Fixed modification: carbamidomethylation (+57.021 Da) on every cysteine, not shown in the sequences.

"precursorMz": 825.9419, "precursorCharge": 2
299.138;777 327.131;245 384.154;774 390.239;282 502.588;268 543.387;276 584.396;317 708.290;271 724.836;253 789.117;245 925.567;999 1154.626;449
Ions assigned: 543.387 y4+, 925.567 y8+, 1154.626 y10+, 327.131 b2+, 384.154 b3+, 708.290 b6-H2O+, 299.138 a2+
Likeliest peptide: YYGINDPVADK[Acetyl]LLK - fairly confident, 85%; anything else - doubtful, 15%
Chemical formula: C77H119N17O23
Monoisotopic mass: 1649.8665 Da
Error: +1.7 ppm
Share of listed intensity explained: 74%
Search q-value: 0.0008
Protein: Pre-mRNA-splicing factor RBM22 (RBM22, Q9NW64)

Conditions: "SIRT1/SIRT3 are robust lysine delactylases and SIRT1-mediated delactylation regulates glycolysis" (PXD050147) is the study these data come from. Source species: Homo sapiens. The sample: strain: HepG2; material: cells; health: hepatoblastoma; genotype: wild type; extract: lysine acetylation peptide enrichment (pan anti-Kac). Enzyme: trypsin. These are HCD spectra acquired on Q Exactive HF.